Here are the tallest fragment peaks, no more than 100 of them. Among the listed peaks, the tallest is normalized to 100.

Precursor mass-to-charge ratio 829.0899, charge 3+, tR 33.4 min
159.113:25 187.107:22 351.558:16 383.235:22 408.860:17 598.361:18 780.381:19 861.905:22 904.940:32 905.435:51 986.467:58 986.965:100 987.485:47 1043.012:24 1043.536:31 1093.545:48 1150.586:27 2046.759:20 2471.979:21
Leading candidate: SVLTLYSYDDRASDTSIPNVLR, strong, 90%
Elemental formula: C108H173N29O38; Calculated monoisotopic mass: 2484.2496 Da; Matched intensity: 65%; Backbone bonds with an ion: 6 of 21; Protein match: Citrate synthase (CPZ25_003670, A0A4P9C778); Protein positions: 151-172; Protein's organism: Eubacterium maltosivorans; Observed mass: 2484.248 Da
Fragment annotation: a2 (159.113), b2 (187.107), b4-18 (383.235), y5 (598.361), y16^2 (904.940), y16^2+i (905.435), y17^2 (986.467), y17^2+i (986.965), y18^2 (1043.012), y19^2 (1093.545)

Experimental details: Sample organism: Eubacterium maltosivorans. Recorded for this sample: material: cells; medium: basal medium with 2.5 g/L peptone and 2.5 g/L yeast extract; time: late exponential phase. Protein cleavage by trypsin. The instrument in this experiment was Orbitrap Exploris 480; ions were fragmented by HCD.